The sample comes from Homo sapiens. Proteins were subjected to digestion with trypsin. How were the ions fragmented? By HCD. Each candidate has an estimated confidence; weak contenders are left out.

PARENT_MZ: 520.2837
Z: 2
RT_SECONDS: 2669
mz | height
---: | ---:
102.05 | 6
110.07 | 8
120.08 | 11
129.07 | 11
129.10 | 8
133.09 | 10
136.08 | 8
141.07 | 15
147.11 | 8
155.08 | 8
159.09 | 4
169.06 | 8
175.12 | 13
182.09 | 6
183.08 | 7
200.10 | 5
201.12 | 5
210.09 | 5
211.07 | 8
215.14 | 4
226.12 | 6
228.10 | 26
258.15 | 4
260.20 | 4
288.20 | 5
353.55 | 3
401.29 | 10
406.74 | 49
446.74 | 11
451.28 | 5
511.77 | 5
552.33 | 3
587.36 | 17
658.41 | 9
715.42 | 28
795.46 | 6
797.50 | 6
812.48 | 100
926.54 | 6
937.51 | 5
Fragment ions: 812.48 = y(7), 406.74 = y(7)++, 715.42 = y(6), 228.10 = b(2), 587.36 = y(4), 175.12 = y(1), 129.07 = internal-GA, 401.29 = y(3), 658.41 = y(5), 211.07 = b(2)-NH3, 155.08 = internal-PG, 226.12 = internal-PGA, 795.46 = y(7)-NH3, 511.77 = precursor-NH3++, 200.10 = a(2), 288.20 = y(2), 210.09 = b(2)-H2O, 159.09 = immonium W
Likeliest peptide: [Acetyl]-ANPGAWILR 0.90
Modified residues: acetylation on the N-terminus; Calculated monoisotopic mass: 1038.5611 Da; Precursor mass error: -7.9 ppm; Bonds covered: 7 of 8; Observed mass: 1038.553 Da